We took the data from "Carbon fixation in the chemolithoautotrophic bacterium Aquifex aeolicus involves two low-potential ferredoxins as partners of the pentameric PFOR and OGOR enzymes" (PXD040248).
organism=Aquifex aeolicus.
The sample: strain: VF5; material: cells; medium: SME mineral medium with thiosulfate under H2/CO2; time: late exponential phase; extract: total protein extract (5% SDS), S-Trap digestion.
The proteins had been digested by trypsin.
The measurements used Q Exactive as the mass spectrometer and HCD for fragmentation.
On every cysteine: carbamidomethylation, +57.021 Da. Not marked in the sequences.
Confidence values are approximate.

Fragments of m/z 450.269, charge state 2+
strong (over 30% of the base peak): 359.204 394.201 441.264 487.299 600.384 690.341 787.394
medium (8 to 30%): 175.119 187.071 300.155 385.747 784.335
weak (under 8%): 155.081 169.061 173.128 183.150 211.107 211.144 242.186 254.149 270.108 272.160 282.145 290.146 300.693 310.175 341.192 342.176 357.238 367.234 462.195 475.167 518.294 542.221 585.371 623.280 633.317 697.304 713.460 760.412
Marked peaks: b2-H2O 169.061, y1 175.119, b2 187.071, int LK 242.186, a3 272.160, b3-H2O 282.145, b3 300.155, y5^2 300.693, y3-H2O 341.192, y3-NH3 342.176, y6^2 357.238, y3 359.204, y7^2 385.747, p-H2O^2 441.264, y4 487.299, y5 600.384, y6 713.460
Peptide: EGLLKPSR - high, 99%
Elemental formula: C39H70N12O12 | Calculated monoisotopic mass: 898.5236 Da | Matched intensity: 54% | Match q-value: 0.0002 | Protein: Transcriptional regulator (MerR family) (merR, O66920) | Protein's organism: Aquifex aeolicus